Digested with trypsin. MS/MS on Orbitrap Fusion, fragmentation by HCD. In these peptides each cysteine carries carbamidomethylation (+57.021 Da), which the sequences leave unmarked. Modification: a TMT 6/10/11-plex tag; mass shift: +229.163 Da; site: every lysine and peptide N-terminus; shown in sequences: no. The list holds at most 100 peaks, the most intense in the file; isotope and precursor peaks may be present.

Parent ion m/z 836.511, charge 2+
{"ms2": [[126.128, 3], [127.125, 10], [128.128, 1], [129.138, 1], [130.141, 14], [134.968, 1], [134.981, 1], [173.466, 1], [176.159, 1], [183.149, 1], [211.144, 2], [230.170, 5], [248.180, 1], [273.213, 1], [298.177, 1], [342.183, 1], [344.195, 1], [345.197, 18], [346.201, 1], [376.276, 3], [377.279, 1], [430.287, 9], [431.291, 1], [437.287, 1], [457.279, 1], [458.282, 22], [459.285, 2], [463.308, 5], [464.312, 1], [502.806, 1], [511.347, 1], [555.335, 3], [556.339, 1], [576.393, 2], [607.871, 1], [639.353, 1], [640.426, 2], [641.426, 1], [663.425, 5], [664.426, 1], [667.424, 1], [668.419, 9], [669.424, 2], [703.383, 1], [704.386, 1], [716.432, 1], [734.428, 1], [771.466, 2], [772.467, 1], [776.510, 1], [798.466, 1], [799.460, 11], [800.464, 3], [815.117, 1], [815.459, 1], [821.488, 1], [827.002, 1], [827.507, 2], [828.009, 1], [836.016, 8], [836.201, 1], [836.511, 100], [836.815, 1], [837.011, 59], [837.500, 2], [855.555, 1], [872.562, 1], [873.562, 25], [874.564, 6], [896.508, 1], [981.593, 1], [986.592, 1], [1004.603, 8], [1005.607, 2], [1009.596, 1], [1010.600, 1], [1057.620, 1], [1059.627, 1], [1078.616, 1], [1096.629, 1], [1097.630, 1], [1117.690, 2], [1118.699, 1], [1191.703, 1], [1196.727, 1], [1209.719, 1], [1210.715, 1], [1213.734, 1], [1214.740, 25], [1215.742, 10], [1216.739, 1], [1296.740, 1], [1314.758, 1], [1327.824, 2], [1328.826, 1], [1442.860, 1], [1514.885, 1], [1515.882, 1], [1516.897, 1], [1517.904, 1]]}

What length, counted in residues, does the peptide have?
11 residues.

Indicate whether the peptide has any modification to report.
None.

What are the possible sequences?
DIPIMPLSLSK (very strong, 99%)

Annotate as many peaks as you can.
reporter ion at 126.128, reporter ion at 127.125, reporter ion at 128.128, reporter ion at 129.138, reporter ion at 130.141, IP-CO internal at 183.149, IP internal at 211.144, intact tag at 230.170, PLS internal at 298.177, PIM internal at 342.183, b1 at 345.197, b1 iso1 at 346.201, y1 at 376.276, y1 iso1 at 377.279, a2 at 430.287, a2 iso1 at 431.291, y6++ at 437.287, b2 at 458.282, b2 iso1 at 459.285, y2 at 463.308, y2 iso1 at 464.312, y7++ at 502.806, b3 at 555.335, b3 iso1 at 556.339, y3 at 576.393, y9++ at 607.871, PIMPLS internal at 639.353, a4 at 640.426, a4 iso1 at 641.426, y4 at 663.425, y4 iso1 at 664.426, b4 at 668.419, b4 iso1 at 669.424, a5 at 771.466, a5 iso1 at 772.467, y5 at 776.510, b5 at 799.460, b5 iso1 at 800.464, precursor-H2O++ at 827.507, precursor-H2O++ iso1 at 828.009, precursor++ at 836.511, precursor++ iso1 at 837.011, y6-H2O at 855.555, y6 at 873.562, y6 iso1 at 874.564, b6 at 896.508, y7-H2O at 986.592, y7 at 1004.603, y7 iso1 at 1005.607, b7 at 1009.596, b7 iso1 at 1010.600, b8-H2O at 1078.616, b8 at 1096.629, b8 iso1 at 1097.630, y8 at 1117.690, y8 iso1 at 1118.699, b9-H2O at 1191.703, y9-H2O at 1196.727, b9 at 1209.719, b9 iso1 at 1210.715, y9 at 1214.740, y9 iso1 at 1215.742, y9 iso2 at 1216.739, b10 at 1296.740, y10 at 1327.824, y10 iso1 at 1328.826

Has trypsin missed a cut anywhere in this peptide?
No, none.

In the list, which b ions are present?
b1, b2, b3, b4, b5, b6, b7, b8, b9 and b10.